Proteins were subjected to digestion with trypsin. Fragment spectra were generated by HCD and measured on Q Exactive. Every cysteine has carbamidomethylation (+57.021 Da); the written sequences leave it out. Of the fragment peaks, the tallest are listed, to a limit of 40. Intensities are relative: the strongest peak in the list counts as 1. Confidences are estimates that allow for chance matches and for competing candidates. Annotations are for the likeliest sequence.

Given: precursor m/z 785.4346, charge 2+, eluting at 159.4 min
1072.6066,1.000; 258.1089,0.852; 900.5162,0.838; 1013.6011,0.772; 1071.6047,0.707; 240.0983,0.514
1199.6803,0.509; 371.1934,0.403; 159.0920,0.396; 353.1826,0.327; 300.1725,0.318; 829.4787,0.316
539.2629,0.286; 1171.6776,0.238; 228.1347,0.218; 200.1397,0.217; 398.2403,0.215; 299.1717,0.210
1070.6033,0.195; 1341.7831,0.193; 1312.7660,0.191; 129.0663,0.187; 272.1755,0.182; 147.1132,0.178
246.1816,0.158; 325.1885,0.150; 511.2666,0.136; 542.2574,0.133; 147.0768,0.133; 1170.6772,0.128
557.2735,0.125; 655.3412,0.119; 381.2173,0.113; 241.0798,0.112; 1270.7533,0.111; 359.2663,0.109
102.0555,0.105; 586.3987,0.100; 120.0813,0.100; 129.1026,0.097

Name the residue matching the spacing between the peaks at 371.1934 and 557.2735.
A difference of 186.0801 is observed; it matches tryptophan (W), residue mass 186.0793.

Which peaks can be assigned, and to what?
m/z 147.1132: y1+ +K
m/z 246.1816: y2+ +V
m/z 359.2663: y3+ +I
m/z 586.3987: y5+ +NL
m/z 829.4787: y7+ +NE
m/z 900.5162: y8+ +A
m/z 1013.6011: y9+ +L
m/z 1199.6803: y10+ +W
m/z 1312.7660: y11+ +L
m/z 258.1089: b2+ +EQ
m/z 371.1934: b3+ +L
m/z 557.2735: b4+ +W
m/z 129.1026: y1-H2O+
m/z 240.0983: b2-H2O+
m/z 241.0798: b2-NH3+
m/z 353.1826: b3-H2O+
m/z 539.2629: b4-H2O+
m/z 102.0555: a1+
m/z 200.1397: internal NL-CO
m/z 228.1347: internal NL
m/z 272.1755: internal LW-CO
m/z 299.1717: internal LAN
m/z 300.1725: internal LW
m/z 159.0920: Imm-W

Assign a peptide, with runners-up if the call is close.
EQLWLANENLIVK [secure]